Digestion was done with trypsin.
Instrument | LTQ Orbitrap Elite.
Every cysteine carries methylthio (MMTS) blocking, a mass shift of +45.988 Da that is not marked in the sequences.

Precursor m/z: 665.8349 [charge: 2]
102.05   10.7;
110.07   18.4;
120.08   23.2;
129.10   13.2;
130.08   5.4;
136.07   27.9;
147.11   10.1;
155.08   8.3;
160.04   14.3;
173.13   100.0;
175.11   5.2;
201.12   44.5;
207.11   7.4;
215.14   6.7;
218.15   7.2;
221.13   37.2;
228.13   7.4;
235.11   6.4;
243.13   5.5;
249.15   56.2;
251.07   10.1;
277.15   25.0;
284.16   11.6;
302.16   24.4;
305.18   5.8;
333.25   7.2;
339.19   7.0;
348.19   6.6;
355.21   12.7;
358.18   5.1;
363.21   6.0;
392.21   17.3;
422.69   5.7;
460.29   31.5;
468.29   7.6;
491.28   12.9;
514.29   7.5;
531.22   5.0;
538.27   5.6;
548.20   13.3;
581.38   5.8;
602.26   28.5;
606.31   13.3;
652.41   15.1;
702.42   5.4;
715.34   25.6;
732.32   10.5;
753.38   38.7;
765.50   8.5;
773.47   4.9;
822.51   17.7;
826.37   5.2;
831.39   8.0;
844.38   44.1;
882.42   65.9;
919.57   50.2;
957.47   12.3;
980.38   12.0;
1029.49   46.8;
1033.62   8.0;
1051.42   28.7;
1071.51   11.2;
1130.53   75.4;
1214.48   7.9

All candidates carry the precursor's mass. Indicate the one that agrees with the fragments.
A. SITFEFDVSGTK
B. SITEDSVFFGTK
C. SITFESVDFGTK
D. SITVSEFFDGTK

Option: A; peptide: SITFEFDVSGTK. b and y ion matches: 10 for A, 5 for B, 7 for C and 5 for D.

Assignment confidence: 90%
Explained peaks:
ion	m/z
a2	173.13
y10	1130.53
y8	882.42
y9	1029.49
b2	201.12
y7	753.38
imm(F)	120.08
y4	392.21
y6	606.31
y5	491.28
b3-H2O	284.16
imm(E)	102.05
y1	147.11
y3	305.18